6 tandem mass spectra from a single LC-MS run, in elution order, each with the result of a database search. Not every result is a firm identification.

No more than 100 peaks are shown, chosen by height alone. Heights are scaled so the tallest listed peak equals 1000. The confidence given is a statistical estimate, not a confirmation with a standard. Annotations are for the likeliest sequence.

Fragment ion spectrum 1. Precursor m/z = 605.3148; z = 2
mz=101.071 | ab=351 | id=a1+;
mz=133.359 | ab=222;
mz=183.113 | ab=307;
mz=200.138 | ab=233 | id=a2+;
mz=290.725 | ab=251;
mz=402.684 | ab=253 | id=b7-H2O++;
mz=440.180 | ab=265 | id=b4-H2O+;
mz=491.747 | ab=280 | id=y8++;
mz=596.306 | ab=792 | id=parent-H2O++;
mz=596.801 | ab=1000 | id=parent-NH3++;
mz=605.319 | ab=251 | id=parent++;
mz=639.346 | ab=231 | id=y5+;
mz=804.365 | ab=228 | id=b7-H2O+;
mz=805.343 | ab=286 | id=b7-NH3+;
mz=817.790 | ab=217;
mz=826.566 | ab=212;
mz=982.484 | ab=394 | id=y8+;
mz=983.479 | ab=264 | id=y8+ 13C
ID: QVDDLHNLQK, 60% or another sequence or form, 40%

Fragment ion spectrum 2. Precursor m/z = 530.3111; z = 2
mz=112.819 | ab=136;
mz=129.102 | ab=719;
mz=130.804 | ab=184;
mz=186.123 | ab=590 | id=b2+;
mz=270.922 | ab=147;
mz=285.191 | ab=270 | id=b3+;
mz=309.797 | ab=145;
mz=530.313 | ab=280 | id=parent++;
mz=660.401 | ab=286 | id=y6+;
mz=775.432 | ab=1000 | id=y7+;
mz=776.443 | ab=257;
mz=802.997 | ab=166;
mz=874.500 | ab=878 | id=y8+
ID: GKVDALSLTR, 90%
Modified residues: none | Precursor error: -0.7 ppm | Bond coverage: 3 of 9 | Taxon: Eubacterium maltosivorans

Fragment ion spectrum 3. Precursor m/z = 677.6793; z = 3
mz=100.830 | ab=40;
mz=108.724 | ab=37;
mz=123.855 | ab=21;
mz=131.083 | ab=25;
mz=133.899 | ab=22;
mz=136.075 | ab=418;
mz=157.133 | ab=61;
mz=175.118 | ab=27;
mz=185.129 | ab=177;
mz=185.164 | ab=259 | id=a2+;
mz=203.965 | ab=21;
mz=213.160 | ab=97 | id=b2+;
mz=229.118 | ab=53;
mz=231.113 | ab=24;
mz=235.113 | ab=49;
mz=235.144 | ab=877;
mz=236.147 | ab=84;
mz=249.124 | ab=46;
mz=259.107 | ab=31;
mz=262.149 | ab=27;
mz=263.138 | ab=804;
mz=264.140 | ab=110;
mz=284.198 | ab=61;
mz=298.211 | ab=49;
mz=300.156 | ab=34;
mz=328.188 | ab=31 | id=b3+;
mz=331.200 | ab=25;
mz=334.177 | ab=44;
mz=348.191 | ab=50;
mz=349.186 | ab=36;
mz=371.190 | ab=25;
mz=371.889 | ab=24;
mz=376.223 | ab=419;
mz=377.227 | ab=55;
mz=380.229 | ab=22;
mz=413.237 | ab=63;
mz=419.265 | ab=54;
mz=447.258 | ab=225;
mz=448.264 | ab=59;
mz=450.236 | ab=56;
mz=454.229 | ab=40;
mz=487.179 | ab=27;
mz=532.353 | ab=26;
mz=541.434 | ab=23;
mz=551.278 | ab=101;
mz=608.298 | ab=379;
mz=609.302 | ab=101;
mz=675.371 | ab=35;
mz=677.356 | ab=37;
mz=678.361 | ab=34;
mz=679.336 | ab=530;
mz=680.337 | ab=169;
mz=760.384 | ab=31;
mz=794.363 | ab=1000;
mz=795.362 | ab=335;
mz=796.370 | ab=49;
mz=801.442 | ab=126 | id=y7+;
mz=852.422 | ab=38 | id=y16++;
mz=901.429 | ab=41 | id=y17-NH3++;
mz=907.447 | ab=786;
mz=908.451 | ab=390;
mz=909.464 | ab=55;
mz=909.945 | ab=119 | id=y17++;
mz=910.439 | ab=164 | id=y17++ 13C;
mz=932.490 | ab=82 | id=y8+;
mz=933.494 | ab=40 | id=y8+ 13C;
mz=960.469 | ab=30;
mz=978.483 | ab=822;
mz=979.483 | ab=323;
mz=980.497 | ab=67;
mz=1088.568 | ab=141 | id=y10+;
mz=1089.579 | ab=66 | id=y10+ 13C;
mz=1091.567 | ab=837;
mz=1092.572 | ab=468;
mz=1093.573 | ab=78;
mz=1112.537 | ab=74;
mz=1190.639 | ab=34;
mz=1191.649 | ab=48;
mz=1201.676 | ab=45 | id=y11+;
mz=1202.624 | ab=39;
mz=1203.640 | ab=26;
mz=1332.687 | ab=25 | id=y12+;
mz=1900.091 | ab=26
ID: VIDANGEMLGVMPTKEAQK, 90%
Modified residues: none | Precursor error: -0.8 ppm | Bond coverage: 7 of 18 | Taxon: Eubacterium maltosivorans
Further peaks fit a co-eluting peptide: YVLALDAGTTSSR, 2+, precursor 677.35. Ions: y1+ 175.118, y2+ 262.149, b2+ 263.138, y3+ 349.186, b3+ 376.223, b4+ 447.258, y5+ 551.278, y6+ 608.298, b6+ 675.371, y7+ 679.336, y8+ 794.363, y9+ 907.447, y10+ 978.483, y11+ 1091.567, y12+ 1190.639

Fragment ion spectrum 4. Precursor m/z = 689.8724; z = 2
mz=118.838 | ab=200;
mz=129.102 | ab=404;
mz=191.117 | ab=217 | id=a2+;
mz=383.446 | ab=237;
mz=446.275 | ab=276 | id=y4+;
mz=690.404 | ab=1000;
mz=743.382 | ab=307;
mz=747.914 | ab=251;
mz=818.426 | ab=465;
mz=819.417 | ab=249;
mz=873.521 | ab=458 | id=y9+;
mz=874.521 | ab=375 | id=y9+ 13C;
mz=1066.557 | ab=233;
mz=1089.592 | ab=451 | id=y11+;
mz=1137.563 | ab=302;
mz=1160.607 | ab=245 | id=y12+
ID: AFASEGASLVLTGR, 90%
Modified residues: none | Precursor error: +3.6 ppm | Bond coverage: 4 of 13 | Taxon: Eubacterium maltosivorans

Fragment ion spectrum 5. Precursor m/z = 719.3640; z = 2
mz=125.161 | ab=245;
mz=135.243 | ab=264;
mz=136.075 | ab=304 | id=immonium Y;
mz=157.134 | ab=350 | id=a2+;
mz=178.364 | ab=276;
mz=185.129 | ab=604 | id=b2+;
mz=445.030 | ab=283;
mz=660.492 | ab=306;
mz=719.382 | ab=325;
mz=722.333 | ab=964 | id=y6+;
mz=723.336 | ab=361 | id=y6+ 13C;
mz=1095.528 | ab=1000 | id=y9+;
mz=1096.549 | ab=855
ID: LAGTPYLPDFSEK, 90%
Modified residues: none | Precursor error: -3.7 ppm | Bond coverage: 3 of 12 | Taxon: Eubacterium maltosivorans

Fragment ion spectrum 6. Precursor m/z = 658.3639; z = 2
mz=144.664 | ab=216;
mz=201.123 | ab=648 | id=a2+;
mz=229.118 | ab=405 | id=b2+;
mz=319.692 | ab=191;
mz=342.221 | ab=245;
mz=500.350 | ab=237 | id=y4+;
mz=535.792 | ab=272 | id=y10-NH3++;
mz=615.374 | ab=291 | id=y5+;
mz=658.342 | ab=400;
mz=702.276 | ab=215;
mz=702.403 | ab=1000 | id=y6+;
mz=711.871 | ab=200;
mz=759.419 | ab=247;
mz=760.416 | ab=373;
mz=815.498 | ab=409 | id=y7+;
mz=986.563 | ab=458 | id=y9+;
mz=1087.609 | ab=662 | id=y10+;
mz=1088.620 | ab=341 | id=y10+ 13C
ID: EVTGNLSDVLLR, 99%
Modified residues: none | Precursor error: -0.8 ppm | Bond coverage: 6 of 11 | Taxon: Eubacterium maltosivorans

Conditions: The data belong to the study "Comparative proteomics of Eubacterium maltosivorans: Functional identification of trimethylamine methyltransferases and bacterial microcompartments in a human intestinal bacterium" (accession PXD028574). The sample derives from Eubacterium maltosivorans. Experimental condition: material: cells; medium: basal medium with 2.5 g/L peptone and 2.5 g/L yeast extract; treatment: carnitine; dose: 20 mM; time: late exponential phase. Proteolytic enzyme: trypsin. Which instrument and fragmentation? Orbitrap Exploris 480 and HCD.